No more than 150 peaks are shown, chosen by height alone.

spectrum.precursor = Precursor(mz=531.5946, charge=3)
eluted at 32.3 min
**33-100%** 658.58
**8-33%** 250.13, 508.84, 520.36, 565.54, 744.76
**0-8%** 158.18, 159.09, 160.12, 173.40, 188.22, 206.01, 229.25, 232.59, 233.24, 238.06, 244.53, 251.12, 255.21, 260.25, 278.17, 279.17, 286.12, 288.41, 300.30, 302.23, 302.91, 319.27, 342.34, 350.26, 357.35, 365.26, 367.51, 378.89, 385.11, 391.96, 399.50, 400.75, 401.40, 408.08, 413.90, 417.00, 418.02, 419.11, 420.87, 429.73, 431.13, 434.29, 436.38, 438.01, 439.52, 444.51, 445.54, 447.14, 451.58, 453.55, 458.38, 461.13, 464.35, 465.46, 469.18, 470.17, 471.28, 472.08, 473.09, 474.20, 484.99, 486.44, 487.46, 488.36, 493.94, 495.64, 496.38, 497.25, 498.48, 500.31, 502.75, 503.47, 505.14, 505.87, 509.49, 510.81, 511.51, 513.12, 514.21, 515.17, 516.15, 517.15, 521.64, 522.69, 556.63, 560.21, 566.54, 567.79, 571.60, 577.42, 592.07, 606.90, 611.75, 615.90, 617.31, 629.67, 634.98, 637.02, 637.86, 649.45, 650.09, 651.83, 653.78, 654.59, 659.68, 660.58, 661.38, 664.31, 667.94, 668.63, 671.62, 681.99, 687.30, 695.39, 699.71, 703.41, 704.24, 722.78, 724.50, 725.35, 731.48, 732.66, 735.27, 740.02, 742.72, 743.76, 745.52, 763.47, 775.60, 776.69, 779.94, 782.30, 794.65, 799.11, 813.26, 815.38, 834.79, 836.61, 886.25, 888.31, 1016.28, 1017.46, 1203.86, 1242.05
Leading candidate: NYWLSETPDRPSK (0.99)
Theoretical neutral mass: 1591.7631 Da
Mass error: -0.7 ppm
Matched intensity: 54%
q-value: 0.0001
Observed mass: 1591.762 Da
Explained peaks:
  658.58 y11 2+
  565.54 y10 2+
  250.13 a2
  508.84 y9 2+
  464.35 b3
  278.17 b2
  400.75 y7 2+
  649.45 y11-H2O 2+
  465.46 b3 isotope

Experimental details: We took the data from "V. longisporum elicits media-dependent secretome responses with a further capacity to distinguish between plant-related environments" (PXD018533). Organism: Verticillium longisporum. Conditions of this sample: strain: Vl43; material: culture supernatant (exoproteome); medium: simulated xylem medium; time: 4 days in test medium after 4 days pre-culture. The proteins underwent trypsin digestion. For these measurements the instrument was LTQ Orbitrap Velos and fragmentation was done by CID. Fragment masses are of low resolution, good to about 0.5 m/z.